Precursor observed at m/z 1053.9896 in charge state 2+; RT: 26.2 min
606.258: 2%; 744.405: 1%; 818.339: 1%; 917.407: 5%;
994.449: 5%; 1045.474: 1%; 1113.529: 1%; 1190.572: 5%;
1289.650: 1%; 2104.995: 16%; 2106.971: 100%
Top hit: LGSTC[Carbamidomethyl]SPDVPVPSDNYVGDK 0.60
Observed mass: 2105.965 Da
Peak identities: 606.258: b6, 818.339: b8, 917.407: b9, 994.449: y9, 1045.474: prec-NH3++, 1113.529: b11, 1190.572: y11, 1289.650: y12, 2106.971: prec

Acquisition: This sample is of Phytophthora nicotianae origin. The sample: material: zoospore cell body membrane fraction; time: zoospore stage; medium: V8 liquid medium, then 2% water agar for 7 days, zoospores released in water; extract: membrane-enriched (Mem-PER), SDS-PAGE gel band in-gel tryptic digest. Proteins were subjected to digestion with trypsin. These spectra were measured on timsTOF Pro.